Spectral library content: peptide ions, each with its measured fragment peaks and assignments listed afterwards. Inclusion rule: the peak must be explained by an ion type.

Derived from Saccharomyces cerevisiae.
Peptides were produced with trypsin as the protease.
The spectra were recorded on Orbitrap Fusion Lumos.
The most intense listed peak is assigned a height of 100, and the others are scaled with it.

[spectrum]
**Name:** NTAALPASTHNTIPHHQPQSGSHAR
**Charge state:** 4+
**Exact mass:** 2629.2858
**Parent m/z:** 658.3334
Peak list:
* mz 143.081 intens 7 internal AA
* mz 157.108 intens 5 y(1)-H2O
* mz 175.119 intens 14 y(1)
* mz 188.103 intens 17 a(2)
* mz 198.087 intens 4 b(2)-H2O
* mz 216.098 intens 26 b(2)
* mz 244.128 intens 4 internal TAA
* mz 269.124 intens 5 b(3)-H2O
* mz 287.135 intens 10 b(3)
* mz 340.161 intens 4 b(4)-H2O
* mz 358.172 intens 9 b(4)
* mz 475.727 intens 5 y(9)-NH3²⁺
* mz 552.767 intens 12 y(10)²⁺
* mz 597.293 intens 4 internal PHHQP
* mz 653.827 intens 11 precursor-H2O⁴⁺
* mz 654.076 intens 5 precursor-NH3⁴⁺
* mz 664.654 intens 5 y(18)³⁺
* mz 669.826 intens 17 y(12)²⁺
* mz 720.687 intens 100 y(20)³⁺
* mz 758.381 intens 18 y(21)³⁺
* mz 776.887 intens 5 y(14)²⁺
* mz 777.391 intens 7 y(14)²⁺+i
* mz 782.059 intens 12 y(22)³⁺
* mz 805.737 intens 16 y(23)³⁺
* mz 833.916 intens 11 y(15)²⁺
* mz 839.412 intens 58 y(8)
* mz 902.441 intens 6 y(16)²⁺
* mz 902.940 intens 8 y(16)²⁺+i
* mz 952.967 intens 4 y(17)²⁺
* mz 953.467 intens 6 y(17)²⁺+i
* mz 967.469 intens 13 y(9)
* mz 996.484 intens 9 y(18)²⁺
* mz 1031.999 intens 4 y(19)²⁺
* mz 1072.516 intens 4 b(21)-NH3²⁺
* mz 1080.525 intens 34 y(20)²⁺
* mz 1104.534 intens 4 y(10)
* mz 1338.638 intens 9 y(12)
Estimated confidence: 0.90

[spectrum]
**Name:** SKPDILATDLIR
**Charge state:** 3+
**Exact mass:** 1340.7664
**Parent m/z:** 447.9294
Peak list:
* mz 175.119 intens 15 y(1)
* mz 185.092 intens 3 internal PD-CO
* mz 198.124 intens 4 b(2)-H2O
* mz 201.123 intens 4 internal DI-CO
* mz 213.087 intens 29 internal PD
* mz 216.134 intens 12 b(2)
* mz 217.082 intens 4 internal TD
* mz 229.118 intens 3 internal DI
* mz 271.176 intens 4 y(2)-NH3
* mz 288.203 intens 13 y(2)
* mz 309.185 intens 3 y(5)²⁺
* mz 326.171 intens 37 internal PDI
* mz 330.166 intens 3 internal TDL
* mz 335.697 intens 4 y(6)-H2O²⁺
* mz 392.239 intens 3 y(7)-H2O²⁺
* mz 401.205 intens 3 internal LATD
* mz 401.287 intens 46 y(3)
* mz 428.214 intens 14 b(4)
* mz 439.255 intens 11 internal PDIL
* mz 454.266 intens 6 internal KPDI
* mz 510.292 intens 6 internal PDILA
* mz 513.303 intens 7 a(5)
* mz 516.314 intens 54 y(4)
* mz 523.288 intens 7 b(5)-H2O
* mz 524.271 intens 18 b(5)-NH3
* mz 541.298 intens 51 b(5)
* mz 554.822 intens 5 y(10)-H2O²⁺
* mz 599.349 intens 3 y(5)-H2O
* mz 617.362 intens 85 y(5)
* mz 637.357 intens 3 b(6)-NH3
* mz 654.383 intens 18 b(6)
* mz 670.389 intens 42 y(6)-H2O
* mz 688.399 intens 100 y(6)
* mz 725.419 intens 6 b(7)
* mz 783.473 intens 24 y(7)-H2O
* mz 801.483 intens 9 y(7)
* mz 896.557 intens 10 y(8)-H2O
* mz 1011.584 intens 9 y(9)-H2O
Estimated confidence: 0.98

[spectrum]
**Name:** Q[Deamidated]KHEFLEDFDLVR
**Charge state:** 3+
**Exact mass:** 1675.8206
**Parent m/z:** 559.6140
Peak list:
* mz 110.071 intens 6 Imm-H
* mz 120.081 intens 35 Imm-F
* mz 158.093 intens 7 y(1)-NH3
* mz 175.119 intens 27 y(1)
* mz 235.108 intens 12 internal DF-CO
* mz 263.102 intens 7 internal DF
* mz 267.109 intens 6 internal HE
* mz 274.187 intens 16 y(2)
* mz 325.187 intens 7 y(5)²⁺
* mz 383.698 intens 9 b(6)-H2O²⁺
* mz 387.271 intens 44 y(3)
* mz 392.703 intens 6 b(6)²⁺
* mz 502.299 intens 86 y(4)
* mz 505.733 intens 14 b(8)-H2O²⁺
* mz 506.235 intens 17 b(4)-H2O
* mz 514.738 intens 11 b(8)²⁺
* mz 524.245 intens 6 b(4)
* mz 553.612 intens 8 precursor-H2O³⁺
* mz 649.367 intens 67 y(5)
* mz 653.305 intens 15 b(5)-H2O
* mz 671.316 intens 13 b(5)
* mz 764.395 intens 100 y(6)
* mz 784.402 intens 10 b(6)
* mz 875.419 intens 18 y(7)-H2O
* mz 893.436 intens 59 y(7)
* mz 913.444 intens 6 b(7)
* mz 1006.518 intens 9 y(8)
* mz 1010.458 intens 8 b(8)-H2O
* mz 1028.471 intens 11 b(8)
Estimated confidence: 0.95

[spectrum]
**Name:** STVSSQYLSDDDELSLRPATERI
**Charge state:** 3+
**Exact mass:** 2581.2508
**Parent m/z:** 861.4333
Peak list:
* mz 171.076 intens 10 b(2)-H2O
* mz 189.087 intens 15 b(2)
* mz 270.145 intens 35 b(3)-H2O
* mz 357.183 intens 13 b(4)-H2O
* mz 578.347 intens 9 y(10)²⁺
* mz 686.386 intens 17 y(6)
* mz 749.391 intens 12 y(13)-NH3²⁺
* mz 757.903 intens 28 y(13)²⁺
* mz 815.417 intens 16 y(14)²⁺
* mz 858.933 intens 96 y(15)²⁺
* mz 915.476 intens 81 y(16)²⁺
* mz 939.963 intens 16 b(17)-H2O²⁺
* mz 940.470 intens 21 b(17)-H2O²⁺+i
* mz 988.004 intens 11 y(17)-H2O²⁺
* mz 997.007 intens 100 y(17)²⁺
* mz 1025.579 intens 11 y(9)-NH3
* mz 1052.023 intens 16 y(18)-H2O²⁺
* mz 1052.525 intens 23 y(18)-NH3²⁺
* mz 1061.035 intens 34 y(18)²⁺
* mz 1095.554 intens 11 y(19)-H2O²⁺
* mz 1104.552 intens 52 y(19)²⁺
* mz 1148.069 intens 84 y(20)²⁺
* mz 1197.600 intens 16 y(21)²⁺
Estimated confidence: 0.90